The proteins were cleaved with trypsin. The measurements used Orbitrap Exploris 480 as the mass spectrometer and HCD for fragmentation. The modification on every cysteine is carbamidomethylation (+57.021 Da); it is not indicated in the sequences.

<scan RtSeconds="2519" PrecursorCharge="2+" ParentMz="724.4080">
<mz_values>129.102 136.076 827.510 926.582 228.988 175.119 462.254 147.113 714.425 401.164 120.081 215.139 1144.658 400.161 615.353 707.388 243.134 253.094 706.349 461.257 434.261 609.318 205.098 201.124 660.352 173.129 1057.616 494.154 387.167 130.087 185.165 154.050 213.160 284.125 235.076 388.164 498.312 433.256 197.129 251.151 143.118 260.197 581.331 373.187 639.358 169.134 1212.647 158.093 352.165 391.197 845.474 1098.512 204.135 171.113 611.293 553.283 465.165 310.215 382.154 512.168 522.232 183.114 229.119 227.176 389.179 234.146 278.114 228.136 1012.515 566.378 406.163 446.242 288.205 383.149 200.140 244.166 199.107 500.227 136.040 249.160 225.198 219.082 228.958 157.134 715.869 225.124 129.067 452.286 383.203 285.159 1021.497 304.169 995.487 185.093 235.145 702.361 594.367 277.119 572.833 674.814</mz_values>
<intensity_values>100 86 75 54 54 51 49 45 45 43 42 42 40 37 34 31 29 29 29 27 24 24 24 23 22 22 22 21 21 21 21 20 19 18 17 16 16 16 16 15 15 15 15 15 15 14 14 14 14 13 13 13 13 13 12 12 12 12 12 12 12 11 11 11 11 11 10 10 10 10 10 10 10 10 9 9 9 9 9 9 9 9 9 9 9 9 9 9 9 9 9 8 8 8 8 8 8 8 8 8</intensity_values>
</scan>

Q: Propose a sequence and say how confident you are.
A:
1. FGVSMVIVSQRPK | almost certain, 99%

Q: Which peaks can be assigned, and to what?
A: 147.113 y1 +K | 244.166 y2 +P | 615.353 y5 +SQR | 714.425 y6 +V | 827.510 y7 +I | 926.582 y8 +V | 1057.616 y9 +M | 1144.658 y10 +S | 572.833 y10²⁺ | 205.098 b2 +FG | 304.169 b3 +V | 391.197 b4 +S | 522.232 b5 +M | 129.102 y1-H2O | 130.087 y1-NH3 | 373.187 b4-H2O | 120.081 immonium F

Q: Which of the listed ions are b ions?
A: b2, b3, b4 and b5.